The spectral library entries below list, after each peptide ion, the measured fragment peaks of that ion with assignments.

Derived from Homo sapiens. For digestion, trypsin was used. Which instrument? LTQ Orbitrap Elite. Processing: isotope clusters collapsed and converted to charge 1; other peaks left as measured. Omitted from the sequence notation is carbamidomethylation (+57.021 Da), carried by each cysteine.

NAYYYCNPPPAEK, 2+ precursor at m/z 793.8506
<pre>
136.076  71 immonium Y
143.082  26
147.113  13 y1+
155.082  9
158.093  19 a2+
173.092  30
175.533  7
178.053  20
186.088  22 b2+
191.085  17
201.086  33
210.026  8
219.081  8
276.160  6 y2+
278.050  9
319.111  7
327.135  8
330.131  12
349.151  43 b3+
370.173  7
444.246  7 y4+
471.071  8
512.210  7 b4+
541.303  16 y5+
562.261  6
590.278  7
638.353  63 y6+
661.760  9
684.298  7
752.400  8 y7+
764.856  10
765.324  7
775.349  10
829.367  22
893.885  12
894.400  11
912.430  29 y8+
944.421  26
1026.926  8
1063.429  11
1075.493  39 y9+
1081.955  13
1098.463  28
1238.551  39 y10+
1586.752  100
1888.809  29
2050.885  40
2179.926  47
</pre>
Confidence: 99%

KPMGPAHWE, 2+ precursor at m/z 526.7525
<pre>
110.071  15 immonium H
129.102  29
136.077  8
147.113  7
153.103  4
155.082  8
156.078  7
159.092  36 immonium W
160.043  4
173.128  6
175.090  7
178.054  4
201.105  7
201.127  4
209.056  5
210.027  7
226.082  4
226.155  9 b2+
230.114  6
255.147  4
258.145  4
268.170  4
300.155  6
317.113  26
334.140  22 y2+
339.182  9 b3-H2O+
346.194  4
350.988  12
360.187  13 b7++
393.001  14
425.655  3
430.714  5
439.231  8
453.226  12 b8++
453.722  4
462.237  7
471.197  8 y3+
477.260  13
477.742  5
518.760  5
579.301  7
582.307  4 b6+
591.273  13 PMGPAH internal
696.310  19 y6+
719.362  28 b7+
720.376  9
777.343  7
827.348  17 y7+
849.375  6
856.468  6
924.400  75 y8+
954.486  5
1034.484  31
1052.499  100 precursor+
</pre>
Confidence: 99%

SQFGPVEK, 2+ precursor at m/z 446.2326
<pre>
110.071  1
120.081  2 immonium F
129.102  2 y1-H2O+
130.086  2 y1-NH3+
147.113  3 y1+
149.045  19
150.045  6
151.042  1
164.034  2
167.055  8
168.055  4
169.134  3
178.053  2
181.061  11
187.144  1
188.103  2 a2+
198.087  1 b2-H2O+
199.071  3 b2-NH3+
216.098  25 b2+
223.063  3
225.043  4
226.154  1
240.134  1
258.144  3 y2-H2O+
276.155  4 y2+
302.150  2 FGP internal
325.985  3
341.018  12
342.018  44
343.996  4
356.069  2
358.970  1
359.028  31
360.028  100
363.167  1 b3+
373.223  3
401.215  2 FGPV internal
428.713  2
430.089  14
472.275  6 y4+
484.255  1
495.270  1
502.264  1
529.299  15 y5+
676.365  51 y6+
777.393  3
778.407  1
786.413  5 y7-H2O+
787.397  8 y7-NH3+
827.392  6
874.433  3
</pre>
Confidence: 99%

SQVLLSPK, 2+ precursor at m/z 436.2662
<pre>
115.050  6
119.049  4
120.081  63
127.050  7
129.066  9
129.103  9 y1-H2O+
130.087  5 y1-NH3+
136.076  52
144.078  5
145.061  4
147.077  10
147.113  10 y1+
153.066  4
155.046  10
157.061  5
159.093  5
170.061  4
171.078  5
172.071  59
175.072  5
175.120  12
178.053  5
181.062  20
188.104  9 a2+
191.118  10
196.556  5
198.088  8 b2-H2O+
199.071  5 b2-NH3+
202.086  5
213.161  5
216.098  67 b2+
219.114  11
221.129  7
227.114  24
229.095  9
237.125  17
238.083  36
244.165  38 y2+
245.125  15
255.109  100
255.145  8
272.176  20
273.120  67
277.156  8
290.114  7
315.167  10 b3+
331.200  22 y3+
347.168  12
372.164  9
373.153  11
383.747  9 y7-H2O++
390.180  17
391.164  9
404.234  6
426.272  5 y4-H2O+
427.756  5 precursor-NH3++
434.197  31
444.214  6
444.284  11 y4+
502.153  12
539.194  7
557.367  35 y5+
567.707  5
571.322  25
653.319  19
656.433  70 y6+
724.360  7
767.470  9 y7-NH3+
</pre>
Confidence: 99%